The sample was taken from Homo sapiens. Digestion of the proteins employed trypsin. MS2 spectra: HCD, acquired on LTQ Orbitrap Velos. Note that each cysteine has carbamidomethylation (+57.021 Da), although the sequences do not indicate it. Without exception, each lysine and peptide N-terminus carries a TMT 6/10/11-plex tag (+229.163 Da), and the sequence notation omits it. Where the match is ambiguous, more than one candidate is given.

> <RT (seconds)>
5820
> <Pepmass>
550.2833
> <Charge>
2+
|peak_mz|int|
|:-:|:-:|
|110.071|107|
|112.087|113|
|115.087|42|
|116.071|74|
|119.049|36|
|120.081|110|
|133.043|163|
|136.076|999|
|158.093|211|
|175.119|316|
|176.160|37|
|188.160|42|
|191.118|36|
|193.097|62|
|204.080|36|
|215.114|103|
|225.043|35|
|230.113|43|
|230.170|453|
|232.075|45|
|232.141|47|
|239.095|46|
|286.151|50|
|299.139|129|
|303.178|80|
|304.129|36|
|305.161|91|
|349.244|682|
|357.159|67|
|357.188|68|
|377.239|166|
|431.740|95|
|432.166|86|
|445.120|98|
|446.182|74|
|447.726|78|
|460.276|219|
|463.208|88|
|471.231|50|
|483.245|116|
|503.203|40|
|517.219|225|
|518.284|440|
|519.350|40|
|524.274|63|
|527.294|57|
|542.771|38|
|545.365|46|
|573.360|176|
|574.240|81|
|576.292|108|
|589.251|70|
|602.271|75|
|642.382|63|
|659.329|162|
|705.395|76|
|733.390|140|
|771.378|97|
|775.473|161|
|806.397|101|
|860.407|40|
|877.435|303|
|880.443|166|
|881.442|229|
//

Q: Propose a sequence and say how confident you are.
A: FM[Oxidation]LCAGR (confidence 0.99)

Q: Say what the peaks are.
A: a(1) (349.24); tag ion (230.17); precursor-64^2 (518.28); y(1) (175.12); b(2)-64 (460.28); y(1)-17 (158.09); b(3)-64 (573.36); b(1) (377.24); imm. C(cam) (133.04); y(6)-64 (659.33); b(4)-64 (733.39); imm. R-17 (112.09); imm. F (120.08); y(5) (576.29); y(2)-17 (215.11); y(4) (463.21); y(3) (303.18); y(4)-17 (446.18); b(2) (524.27); y(3)-17 (286.15); y(2) (232.14)

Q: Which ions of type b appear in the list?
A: b1 and b2.